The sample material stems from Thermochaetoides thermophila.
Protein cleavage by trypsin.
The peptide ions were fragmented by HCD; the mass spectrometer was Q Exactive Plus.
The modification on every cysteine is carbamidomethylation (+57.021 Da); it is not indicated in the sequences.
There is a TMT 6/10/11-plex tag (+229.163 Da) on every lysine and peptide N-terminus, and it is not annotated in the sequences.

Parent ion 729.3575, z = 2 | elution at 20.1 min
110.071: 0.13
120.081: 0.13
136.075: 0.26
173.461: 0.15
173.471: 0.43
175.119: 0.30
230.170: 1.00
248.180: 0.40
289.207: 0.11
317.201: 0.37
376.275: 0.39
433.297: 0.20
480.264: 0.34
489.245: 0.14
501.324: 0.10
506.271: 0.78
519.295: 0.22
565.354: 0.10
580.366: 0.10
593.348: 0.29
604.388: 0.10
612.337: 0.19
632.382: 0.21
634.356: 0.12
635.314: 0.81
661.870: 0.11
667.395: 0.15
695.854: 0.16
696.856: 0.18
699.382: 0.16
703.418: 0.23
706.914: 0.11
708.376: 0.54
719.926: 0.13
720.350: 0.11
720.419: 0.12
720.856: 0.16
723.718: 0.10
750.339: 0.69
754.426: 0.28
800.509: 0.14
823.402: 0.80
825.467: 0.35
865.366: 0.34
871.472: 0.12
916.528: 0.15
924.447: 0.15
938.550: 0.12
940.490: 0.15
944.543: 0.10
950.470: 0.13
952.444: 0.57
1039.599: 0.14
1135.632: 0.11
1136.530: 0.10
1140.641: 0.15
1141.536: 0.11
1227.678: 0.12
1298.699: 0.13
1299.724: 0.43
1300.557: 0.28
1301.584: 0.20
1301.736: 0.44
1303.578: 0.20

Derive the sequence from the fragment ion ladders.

For precursor m/z 729.3575 and charge 2+: neutral mass 1456.700 Da.

Take water plus a proton (19.018) as the start and read the y series from the C-terminus:
y1 175.119: +156.101 = R
y(n) 506.271: +331.152 = residues not identified by this step
y(n) 635.314: +129.043 = E
y(n) 750.339: +115.025 = D
y(n) 865.366: +115.027 = a gap consistent with D
From: last y ion; to: whole peptide (MH+); difference: 592.34 = residues not identified by this step

b series, reading in from the N-terminus, initial value a proton (1.007):
b1 317.201: +316.194 = S with the terminal +229.16
b2 480.264: +163.063 = Y
b3 593.348: +113.084 = L/I
b4 708.376: +115.028 = a gap consistent with D
b5 823.402: +115.026 = D
b6 952.444: +129.042 = E
b8 1136.530: +184.086 = maybe P + S; order not shown
What remains between the final b ion and the whole peptide (MH+, less water)? 303.17 = maybe F + R; order not shown

Joining the ladders at b 1136.530 and y 175.119: 147.07 = F

From these steps alone: SYL(115.028 Da)DE(184.086 Da)FR. Read L as L or I.

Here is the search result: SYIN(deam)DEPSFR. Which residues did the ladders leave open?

- N(deam): calculated 115.027, observed 115.028
- PS: calculated 184.085, observed 184.086
Total: 1456.704 Da calculated, 1456.700 Da from the precursor.

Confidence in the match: 99%
What each peak is: y1 (175.119), y4 (506.271), y5 (635.314), y6 (750.339), y7 (865.366), b1 (317.201), b2 (480.264), b3 (593.348), b4 (708.376), b5 (823.402), b6 (952.444), b8 (1136.530), y4-NH3 (489.245), a1 (289.207), a3 (565.354), a6 (924.447), precursor-H2O++ (720.350), F immonium (120.081), Y immonium (136.075), intact tag (230.170), precursor-H2O++ 13C (720.856)